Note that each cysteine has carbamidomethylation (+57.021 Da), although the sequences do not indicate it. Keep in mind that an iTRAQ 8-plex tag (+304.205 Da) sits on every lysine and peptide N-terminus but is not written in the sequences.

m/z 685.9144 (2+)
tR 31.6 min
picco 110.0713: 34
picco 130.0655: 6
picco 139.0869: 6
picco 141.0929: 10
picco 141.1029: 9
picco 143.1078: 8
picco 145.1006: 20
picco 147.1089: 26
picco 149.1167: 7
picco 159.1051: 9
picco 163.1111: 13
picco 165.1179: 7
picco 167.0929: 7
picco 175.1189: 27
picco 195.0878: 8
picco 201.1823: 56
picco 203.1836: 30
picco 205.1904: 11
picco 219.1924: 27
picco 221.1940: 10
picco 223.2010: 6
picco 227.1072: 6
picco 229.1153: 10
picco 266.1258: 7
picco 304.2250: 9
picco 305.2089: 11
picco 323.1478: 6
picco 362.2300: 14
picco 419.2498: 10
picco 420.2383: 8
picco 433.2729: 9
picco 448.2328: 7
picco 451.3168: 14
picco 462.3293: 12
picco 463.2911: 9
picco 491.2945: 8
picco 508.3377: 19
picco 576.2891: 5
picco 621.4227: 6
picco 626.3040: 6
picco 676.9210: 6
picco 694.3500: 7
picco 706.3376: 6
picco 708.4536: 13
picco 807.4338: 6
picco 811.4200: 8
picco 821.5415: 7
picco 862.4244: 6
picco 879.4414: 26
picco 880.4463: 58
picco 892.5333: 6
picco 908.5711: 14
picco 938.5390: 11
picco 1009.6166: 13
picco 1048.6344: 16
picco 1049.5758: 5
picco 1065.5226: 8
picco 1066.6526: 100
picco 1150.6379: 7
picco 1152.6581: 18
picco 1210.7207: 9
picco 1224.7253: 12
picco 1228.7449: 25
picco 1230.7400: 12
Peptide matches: {"DSRSLGK": "80%"}
Fragment annotation:
picco 110.0713: 34 "?"
picco 130.0655: 6 "?"
picco 139.0869: 6 "?"
picco 141.0929: 10 "?"
picco 141.1029: 9 "?"
picco 143.1078: 8 "?"
picco 145.1006: 20 "?"
picco 147.1089: 26 "?"
picco 149.1167: 7 "?"
picco 159.1051: 9 "?"
picco 163.1111: 13 "?"
picco 165.1179: 7 "?"
picco 167.0929: 7 "?"
picco 175.1189: 27 "?"
picco 195.0878: 8 "?"
picco 201.1823: 56 "?"
picco 203.1836: 30 "?"
picco 205.1904: 11 "?"
picco 219.1924: 27 "?"
picco 221.1940: 10 "?"
picco 223.2010: 6 "?"
picco 227.1072: 6 "?"
picco 229.1153: 10 "?"
picco 266.1258: 7 "?"
picco 304.2250: 9 "?"
picco 305.2089: 11 "intact tag"
picco 323.1478: 6 "?"
picco 362.2300: 14 "?"
picco 419.2498: 10 "?"
picco 420.2383: 8 "b1"
picco 433.2729: 9 "?"
picco 448.2328: 7 "?"
picco 451.3168: 14 "y1"
picco 462.3293: 12 "?"
picco 463.2911: 9 "?"
picco 491.2945: 8 "?"
picco 508.3377: 19 "y2"
picco 576.2891: 5 "?"
picco 621.4227: 6 "y3"
picco 626.3040: 6 "?"
picco 676.9210: 6 "?"
picco 694.3500: 7 "?"
picco 706.3376: 6 "?"
picco 708.4536: 13 "y4"
picco 807.4338: 6 "?"
picco 811.4200: 8 "?"
picco 821.5415: 7 "?"
picco 862.4244: 6 "?"
picco 879.4414: 26 "?"
picco 880.4463: 58 "?"
picco 892.5333: 6 "?"
picco 908.5711: 14 "?"
picco 938.5390: 11 "?"
picco 1009.6166: 13 "?"
picco 1048.6344: 16 "?"
picco 1049.5758: 5 "?"
picco 1065.5226: 8 "?"
picco 1066.6526: 100 "?"
picco 1150.6379: 7 "?"
picco 1152.6581: 18 "?"
picco 1210.7207: 9 "?"
picco 1224.7253: 12 "?"
picco 1228.7449: 25 "?"
picco 1230.7400: 12 "?"

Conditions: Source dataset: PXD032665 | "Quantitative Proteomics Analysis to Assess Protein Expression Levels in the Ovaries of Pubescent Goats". Derived from Capra hircus. Ovarian proteins extracted, trypsin digested, iTRAQ labelled and pooled; Easy-nLC 1200 C18 nano-LC (60 min gradient) coupled to Orbitrap Exploris 480, nano-ESI positive, data-dependent acquisition with HCD. Sample conditions: strain: Anhui white goat; material: ovary; itraq mix: prepubertal and pubertal ovaries. Proteolysis: trypsin.